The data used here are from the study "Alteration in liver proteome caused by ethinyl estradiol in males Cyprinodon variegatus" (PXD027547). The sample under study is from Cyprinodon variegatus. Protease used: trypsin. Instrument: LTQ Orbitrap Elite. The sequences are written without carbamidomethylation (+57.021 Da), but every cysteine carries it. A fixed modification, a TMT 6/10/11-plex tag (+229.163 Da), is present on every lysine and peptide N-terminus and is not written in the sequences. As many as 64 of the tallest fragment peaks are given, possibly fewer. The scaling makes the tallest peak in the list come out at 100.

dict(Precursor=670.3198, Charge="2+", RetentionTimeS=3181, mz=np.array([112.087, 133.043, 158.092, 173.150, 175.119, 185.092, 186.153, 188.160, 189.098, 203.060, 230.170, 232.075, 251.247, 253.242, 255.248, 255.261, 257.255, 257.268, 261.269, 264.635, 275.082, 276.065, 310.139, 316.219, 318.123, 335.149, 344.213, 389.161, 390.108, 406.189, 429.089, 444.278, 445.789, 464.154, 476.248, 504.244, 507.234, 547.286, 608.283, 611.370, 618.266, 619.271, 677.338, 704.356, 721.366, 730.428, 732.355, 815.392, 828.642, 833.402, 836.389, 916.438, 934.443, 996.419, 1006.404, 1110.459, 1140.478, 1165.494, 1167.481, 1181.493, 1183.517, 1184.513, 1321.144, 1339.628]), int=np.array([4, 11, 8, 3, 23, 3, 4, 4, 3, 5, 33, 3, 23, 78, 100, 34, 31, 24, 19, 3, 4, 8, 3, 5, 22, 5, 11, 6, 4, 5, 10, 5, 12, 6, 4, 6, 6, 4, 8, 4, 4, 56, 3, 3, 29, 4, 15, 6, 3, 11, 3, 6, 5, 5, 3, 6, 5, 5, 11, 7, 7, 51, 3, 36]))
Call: NCDITTACR
Confidence: 99%
Mods: only the fixed ones | Chemical formula: C49[13C]4H91N16[15N]O19S2 | Calculated monoisotopic mass: 1338.6223 Da | Precursor error: +2.0 ppm | Bonds covered: 8 of 8 | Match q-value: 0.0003 | Neutral mass: 1338.625 Da | Stretches of unproven order: none
Fragment ions: y1 +R 175.119; y2 +C 335.149; y3 +A 406.189; y4 +T 507.234; y5 +T 608.283; y6 +I 721.366; y7 +D 836.389; y8 +C 996.419; b1 +N 344.213; b2 +C 504.244; b3 +D 619.271; b4 +I 732.355; b5 +T 833.402; b6 +T 934.443; y1-17 158.092; y2-17 318.123; y3-17 389.161; b5-18 815.392; b6-18 916.438; a1 316.219; a2 476.248; a4 704.356; precursor 1339.628; imm(R-17) 112.087; imm(C(cam)) 133.043; whole tag 230.170